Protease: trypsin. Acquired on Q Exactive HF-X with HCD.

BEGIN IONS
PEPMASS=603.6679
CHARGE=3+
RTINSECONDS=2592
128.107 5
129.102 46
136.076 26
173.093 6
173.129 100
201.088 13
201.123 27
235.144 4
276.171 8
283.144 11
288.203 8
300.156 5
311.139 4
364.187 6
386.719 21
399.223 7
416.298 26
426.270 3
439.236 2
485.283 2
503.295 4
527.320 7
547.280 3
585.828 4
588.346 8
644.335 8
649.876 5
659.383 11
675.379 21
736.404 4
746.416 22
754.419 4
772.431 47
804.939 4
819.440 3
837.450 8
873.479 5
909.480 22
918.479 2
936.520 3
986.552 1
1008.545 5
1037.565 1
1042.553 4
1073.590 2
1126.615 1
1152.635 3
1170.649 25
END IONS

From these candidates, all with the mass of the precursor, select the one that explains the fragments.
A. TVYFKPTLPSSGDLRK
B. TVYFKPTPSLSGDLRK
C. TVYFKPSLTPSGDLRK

C
Matched b and y ions stand at 12 for A, 12 for B and 16 for C.

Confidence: 99%
Interpreted peaks: 129.102 y1-H2O; 136.076 immonium Y; 173.129 a2; 201.123 b2; 276.171 int(FK); 283.144 int(YF-CO); 311.139 int(YF); 364.187 b3; 386.719 y7++; 399.223 int(PSLT); 416.298 y3; 426.270 int(KPSL); 439.236 int(YFK); 585.828 y11++; 588.346 y5; 649.876 y12++; 675.379 y6; 736.404 b6; 754.419 y7-H2O; 772.431 y7; 804.939 y14++; 873.479 y8; 936.520 b8; 1037.565 b9; 1073.590 y10; 1152.635 y11-H2O; 1170.649 y11